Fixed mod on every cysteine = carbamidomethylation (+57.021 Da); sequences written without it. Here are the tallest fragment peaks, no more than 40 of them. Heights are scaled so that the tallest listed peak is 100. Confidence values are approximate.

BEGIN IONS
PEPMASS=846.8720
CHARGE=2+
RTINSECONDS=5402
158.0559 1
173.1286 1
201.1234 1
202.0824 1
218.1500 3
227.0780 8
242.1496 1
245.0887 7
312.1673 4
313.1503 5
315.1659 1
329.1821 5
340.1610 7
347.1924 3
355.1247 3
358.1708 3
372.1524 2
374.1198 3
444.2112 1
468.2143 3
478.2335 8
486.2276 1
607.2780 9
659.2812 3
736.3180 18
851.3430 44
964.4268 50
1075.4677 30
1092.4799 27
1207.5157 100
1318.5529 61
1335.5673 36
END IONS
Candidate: [Carbamyl]-NSLQDQLDEEMEAK (very likely, 85%)
Mods: carbamylation on the N-terminus
Chemical formula: C67H109N19O30S
Calculated monoisotopic mass: 1691.7308 Da
Precursor mass error: -0.8 ppm
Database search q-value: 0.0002
Protein's organism: Homo sapiens
Observed mass: 1691.729 Da
Order taken from the database: A13-K14
Explained peaks: b1 158.0559 | y2-NH3 201.1234 | y2 218.1500 | b2-H2O 227.0780 | int LQ 242.1496 | b2 245.0887 | y3-H2O 329.1821 | b3-H2O 340.1610 | y3 347.1924 | b3 358.1708 | int QDQ 372.1524 | int DEE 374.1198 | int SLQD 444.2112 | b4-H2O 468.2143 | y4 478.2335 | b4 486.2276 | y5 607.2780 | y11-H2O^2 659.2812 | y6 736.3180 | y7 851.3430 | y8 964.4268 | y9-NH3 1075.4677 | y9 1092.4799 | y10 1207.5157 | y11-NH3 1318.5529 | y11 1335.5673

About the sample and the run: Source species: Homo sapiens. Decellularized tissue sections; ECM enriched, solubilized in 8 M urea, reduced, alkylated, Lys-C and trypsin digested; label-free nanoUPLC-MS/MS (Orbitrap), Mascot search. Experimental condition: clinical group: ovarian cancer metastasis; extract: ECM enrichment, urea solubilization, trypsin digest. Enzymatic digestion was performed using trypsin. Analysis was carried out on Q Exactive.